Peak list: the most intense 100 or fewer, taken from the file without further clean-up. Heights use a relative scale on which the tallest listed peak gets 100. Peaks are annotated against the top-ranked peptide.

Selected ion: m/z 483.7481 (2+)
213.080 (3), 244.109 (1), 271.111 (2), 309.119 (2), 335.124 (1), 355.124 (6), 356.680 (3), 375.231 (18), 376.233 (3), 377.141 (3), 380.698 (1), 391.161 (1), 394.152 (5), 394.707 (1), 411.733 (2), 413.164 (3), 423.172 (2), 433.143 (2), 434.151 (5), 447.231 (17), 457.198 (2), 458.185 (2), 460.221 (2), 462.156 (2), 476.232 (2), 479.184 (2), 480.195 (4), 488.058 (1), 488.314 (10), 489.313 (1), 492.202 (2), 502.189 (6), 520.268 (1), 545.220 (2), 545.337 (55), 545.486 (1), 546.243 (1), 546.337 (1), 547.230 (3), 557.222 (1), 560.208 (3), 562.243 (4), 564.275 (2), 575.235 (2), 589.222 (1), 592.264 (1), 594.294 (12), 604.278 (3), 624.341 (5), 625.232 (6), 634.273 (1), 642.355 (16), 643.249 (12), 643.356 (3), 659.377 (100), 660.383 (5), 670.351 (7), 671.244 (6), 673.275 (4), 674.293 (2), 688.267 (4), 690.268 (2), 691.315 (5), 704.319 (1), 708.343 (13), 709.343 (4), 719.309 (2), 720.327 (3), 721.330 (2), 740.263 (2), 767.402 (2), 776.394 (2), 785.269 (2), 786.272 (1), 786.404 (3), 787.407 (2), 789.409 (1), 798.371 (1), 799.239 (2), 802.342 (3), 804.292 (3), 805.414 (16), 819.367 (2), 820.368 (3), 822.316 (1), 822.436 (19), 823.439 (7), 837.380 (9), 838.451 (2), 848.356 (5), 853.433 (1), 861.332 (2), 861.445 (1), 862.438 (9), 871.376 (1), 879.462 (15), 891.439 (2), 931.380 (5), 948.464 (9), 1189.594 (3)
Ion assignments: 375.231 is y3, 488.314 is y4, 545.337 is y5, 659.377 is y6, 822.436 is y7, 879.462 is y8, 479.184 is b5, 592.264 is b6, 642.355 is y6-NH3, 805.414 is y7-NH3, 861.445 is y8-H2O, 862.438 is y8-NH3, 462.156 is b5-NH3, 575.235 is b6-NH3, 564.275 is a6, 376.233 is y3 M+1, 489.313 is y4 M+1, 546.337 is y5 M+1, 643.356 is y6-NH3 M+1, 660.383 is y6 M+1, 823.439 is y7 M+1
Best candidate: SGYNGISLR
ID confidence: 99%
Molecular formula: C41H67N13O14
Monoisotopic mass: 965.4930 Da
Error: -11.8 ppm
Intensity explained: 53%
Bond coverage: 6 of 8
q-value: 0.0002
Protein match: NodB homology domain-containing protein (PDIGIT_LOCUS5286, A0A9W4UAB2)
Observed mass: 965.482 Da
Residues the ladder does not order: S7-R9

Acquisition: Organism(s): Periconia digitata. Mycelium ground in liquid nitrogen, sequential Tris/NaCl/urea/guanidine extraction, reduction, alkylation, trypsin digestion, C18 cleanup; nanoUHPLC timsTOF Pro PASEF DDA, Aurora C18 column, 57 min gradient. Conditions of this sample: strain: Y3 (CNCM I-4278); material: mycelium. Protein cleavage by trypsin. Spectra were acquired on timsTOF Pro.